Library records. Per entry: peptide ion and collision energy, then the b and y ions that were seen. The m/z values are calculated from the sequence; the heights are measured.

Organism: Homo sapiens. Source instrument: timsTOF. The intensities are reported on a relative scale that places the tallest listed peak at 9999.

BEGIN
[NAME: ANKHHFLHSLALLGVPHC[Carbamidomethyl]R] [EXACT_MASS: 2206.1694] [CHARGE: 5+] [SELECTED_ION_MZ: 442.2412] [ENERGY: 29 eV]
pk 285.1343 6821 = y4^2
pk 335.1496 7948 = y2
pk 363.1792 4172 = y6^2
pk 368.1879 6889 = b6^2
pk 472.2085 3178 = y3
pk 493.2594 9999 = b8^2
pk 569.2613 4106 = y4
pk 588.3001 1523 = b5
pk 628.8360 5893 = b11^2
pk 668.3297 7216 = y5
pk 725.3511 6489 = y6
pk 838.4352 4965 = y7
pk 951.5193 2252 = y8
pk 1022.5564 2780 = y9
END

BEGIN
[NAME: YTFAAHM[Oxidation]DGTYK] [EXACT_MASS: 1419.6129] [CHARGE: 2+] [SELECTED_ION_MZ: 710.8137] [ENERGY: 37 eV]
pk 412.1867 7499 = b3
pk 468.2453 9999 = y4
pk 583.2722 6630 = y5
pk 730.3076 4238 = y6
pk 838.3552 7607 = b7
pk 867.3665 6957 = y7
pk 938.4036 978 = y8
pk 1257.5569 2282 = y11
END

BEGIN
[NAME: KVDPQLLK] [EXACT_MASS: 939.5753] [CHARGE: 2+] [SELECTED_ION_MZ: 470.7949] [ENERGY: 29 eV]
pk 260.1969 4257 = y2
pk 373.2809 2903 = y3
pk 440.2504 4646 = b4
pk 568.3090 5615 = b5
pk 681.3930 1355 = b6
pk 713.4192 4902 = y6
pk 812.4876 9999 = y7
END

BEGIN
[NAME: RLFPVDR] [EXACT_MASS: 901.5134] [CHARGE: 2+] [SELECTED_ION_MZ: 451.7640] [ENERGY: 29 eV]
pk 290.1459 3435 = y2
pk 389.2143 4045 = y3
pk 417.2609 9999 = b3
pk 486.2671 4960 = y4
pk 613.3820 3589 = b5
pk 633.3355 8319 = y5
pk 728.4090 8017 = b6
pk 746.4196 8090 = y6
END

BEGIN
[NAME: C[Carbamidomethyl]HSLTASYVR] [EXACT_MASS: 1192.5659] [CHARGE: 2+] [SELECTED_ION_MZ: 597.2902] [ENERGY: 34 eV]
pk 298.0968 4091 = b2
pk 385.1289 6235 = b3
pk 437.2507 4155 = y3
pk 498.2129 4221 = b4
pk 524.2827 6039 = y4
pk 595.3198 1428 = y5
pk 670.2977 4221 = b6
pk 696.3675 5781 = y6
pk 809.4516 1363 = y7
pk 896.4836 9999 = y8
pk 1033.5425 714 = y9
END

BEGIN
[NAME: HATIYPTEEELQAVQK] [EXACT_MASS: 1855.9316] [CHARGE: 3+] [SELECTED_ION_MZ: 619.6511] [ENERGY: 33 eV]
pk 275.1714 3134 = y2
pk 310.1510 3134 = b3
pk 374.2398 1460 = y3
pk 423.2350 9999 = b4
pk 445.2769 5136 = y4
pk 573.3355 649 = y5
pk 586.2984 7187 = b5
pk 636.3275 5512 = y11^2
pk 686.4196 6865 = y6
pk 784.3988 2595 = b7
pk 815.4622 2108 = y7
pk 944.5048 1405 = y8
pk 1042.4840 4216 = b9
pk 1073.5474 540 = y9
pk 1171.5266 2973 = b10
pk 1174.5950 3405 = y10
END

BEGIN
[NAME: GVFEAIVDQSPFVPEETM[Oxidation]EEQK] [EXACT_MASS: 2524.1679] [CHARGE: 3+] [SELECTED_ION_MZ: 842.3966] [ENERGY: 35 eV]
pk 304.1656 6523 = b3
pk 433.2082 5507 = b4
pk 568.7424 9711 = y9^2
pk 617.3293 8842 = b6
pk 716.3978 6523 = b7
pk 905.3960 6957 = y15^2
pk 1136.4775 7099 = y9
pk 1290.6365 6230 = b12
pk 1389.7048 9999 = b13
END

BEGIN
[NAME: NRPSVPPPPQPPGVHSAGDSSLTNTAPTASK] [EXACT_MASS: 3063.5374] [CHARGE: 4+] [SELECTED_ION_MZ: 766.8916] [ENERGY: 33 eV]
pk 326.1823 5786 = b6^2
pk 423.2350 3857 = b8^2
pk 554.3045 6572 = b5
pk 675.3672 3642 = y7
pk 754.3654 9999 = y16^2
pk 890.4578 6640 = y9
pk 1003.5419 3501 = y10
pk 1031.5087 5356 = b21^2
pk 1110.5482 5356 = y23^2
pk 1159.0746 3501 = y24^2
END

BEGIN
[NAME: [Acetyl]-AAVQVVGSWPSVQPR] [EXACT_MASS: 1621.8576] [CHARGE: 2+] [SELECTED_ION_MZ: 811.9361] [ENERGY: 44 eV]
pk 284.1605 6196 = b3
pk 400.2303 3872 = y3
pk 412.2191 9999 = b4
pk 511.2875 7885 = b5
pk 586.3307 4929 = y5
pk 610.3559 4084 = b6
pk 667.3774 1971 = b7
pk 683.3835 9647 = y6
pk 754.4094 1267 = b8
pk 869.4628 2464 = y7
pk 1013.5163 8871 = y9
pk 1112.5847 2956 = y10
pk 1211.6531 3591 = y11
pk 1339.7117 4084 = y12
END

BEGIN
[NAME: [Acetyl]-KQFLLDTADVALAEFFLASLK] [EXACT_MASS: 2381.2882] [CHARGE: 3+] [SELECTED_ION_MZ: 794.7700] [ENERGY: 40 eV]
pk 413.2471 6567 = y7^2
pk 418.2660 6718 = y4
pk 480.2635 3359 = b8^2
pk 587.3112 5746 = b10^2
pk 622.8297 9999 = b11^2
pk 787.4349 2910 = b6
pk 798.4376 4553 = y15^2
pk 1173.6150 4924 = b10
END

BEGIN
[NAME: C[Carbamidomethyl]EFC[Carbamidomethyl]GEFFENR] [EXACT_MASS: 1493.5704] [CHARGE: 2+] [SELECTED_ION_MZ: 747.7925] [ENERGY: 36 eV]
pk 290.0805 6850 = b2
pk 418.2045 4309 = y3
pk 437.1489 7294 = b3
pk 565.2729 5302 = y4
pk 597.1796 2873 = b4
pk 654.2010 4860 = b5
pk 712.3413 3205 = y5
pk 783.2437 3923 = b6
pk 841.3839 4531 = y6
pk 898.4053 9999 = y7
pk 930.3121 2320 = b7
pk 1058.4360 5854 = y8
pk 1077.3805 2486 = b8
pk 1205.5044 3149 = y9
pk 1334.5470 4199 = y10
END